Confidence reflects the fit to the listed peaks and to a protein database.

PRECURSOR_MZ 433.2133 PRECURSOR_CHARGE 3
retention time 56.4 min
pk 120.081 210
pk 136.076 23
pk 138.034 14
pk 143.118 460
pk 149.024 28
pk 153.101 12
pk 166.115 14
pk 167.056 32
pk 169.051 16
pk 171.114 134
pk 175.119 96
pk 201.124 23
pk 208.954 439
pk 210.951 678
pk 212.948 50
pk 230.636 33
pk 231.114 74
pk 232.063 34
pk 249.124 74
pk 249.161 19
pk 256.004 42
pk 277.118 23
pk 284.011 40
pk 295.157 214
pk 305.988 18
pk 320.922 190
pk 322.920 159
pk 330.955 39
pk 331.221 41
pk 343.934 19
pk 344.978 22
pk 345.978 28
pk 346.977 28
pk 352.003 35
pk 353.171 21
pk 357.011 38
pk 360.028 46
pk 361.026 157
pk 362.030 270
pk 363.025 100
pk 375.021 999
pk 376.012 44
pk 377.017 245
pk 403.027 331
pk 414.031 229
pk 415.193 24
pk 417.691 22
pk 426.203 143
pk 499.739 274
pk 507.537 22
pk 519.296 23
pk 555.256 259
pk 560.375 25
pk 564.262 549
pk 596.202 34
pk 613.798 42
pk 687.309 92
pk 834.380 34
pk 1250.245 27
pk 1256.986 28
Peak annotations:
| m/z | ion |
|---|---|
| 175.119 | y1 +R |
| 331.221 | y2 +R |
| 166.115 | y2^2 |
| 230.636 | y3^2 +E |
| 295.157 | y4^2 +E |
| 426.203 | y6^2 +FD |
| 499.739 | y7^2 +F |
| 564.262 | y8^2 +E |
| 613.798 | y9^2 +V |
| 171.114 | b2 +AV |
| 687.309 | y5-NH3 |
| 834.380 | y6-NH3 |
| 417.691 | y6-NH3^2 |
| 555.256 | y8-H2O^2 |
| 153.101 | b2-H2O |
| 143.118 | a2 |
| 415.193 | int(EER) |
| 120.081 | Imm-F |
Assignment: AVEFFDEERR, probability 0.99
Modifications: none
Elemental formula: C57H84N16O19
Precursor mass error: +6.3 ppm
Matched intensity: 36%
Organism: Homo sapiens
Residues the ladder does not order: F5-D6

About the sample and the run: Taxonomy: Homo sapiens. The protease used was trypsin. Frag. method: HCD.